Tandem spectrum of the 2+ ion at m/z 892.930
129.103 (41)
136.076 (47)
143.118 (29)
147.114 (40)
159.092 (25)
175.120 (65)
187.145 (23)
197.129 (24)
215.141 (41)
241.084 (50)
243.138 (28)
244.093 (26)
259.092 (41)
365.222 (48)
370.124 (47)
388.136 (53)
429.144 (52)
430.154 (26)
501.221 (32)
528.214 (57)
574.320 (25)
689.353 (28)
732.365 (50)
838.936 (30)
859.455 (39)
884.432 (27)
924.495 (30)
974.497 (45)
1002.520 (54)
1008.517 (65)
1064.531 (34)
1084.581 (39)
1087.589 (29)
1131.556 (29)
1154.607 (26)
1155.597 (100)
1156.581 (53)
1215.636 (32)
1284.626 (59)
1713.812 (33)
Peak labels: {"immonium Y": 136.076, "y1": 175.120, "b2-H2O": 241.084, "b2": 259.092, "b3-H2O": 370.124, "b3": 388.136, "b4": 501.221, "y6": 732.365, "y8": 1008.517, "y9": 1155.597, "y10": 1284.626}
Proposed peptides:
  EEEIEFLYNENTVR, probability 0.99
Mods: none | Explained intensity: 38% | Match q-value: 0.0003 | Taxon: Homo sapiens | Precursor neutral mass: 1783.845 Da | Order not shown by the fragments: L7-Y8, N9-V13

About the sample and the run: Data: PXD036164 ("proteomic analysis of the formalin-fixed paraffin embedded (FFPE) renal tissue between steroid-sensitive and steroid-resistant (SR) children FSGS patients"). Organism(s): Homo sapiens. Conditions of this sample: material: kidney biopsy, formalin-fixed paraffin-embedded; clinical group: focal segmental glomerulosclerosis (children). Proteolysis: trypsin. The peptide ions were fragmented by HCD; the mass spectrometer was Q Exactive HF.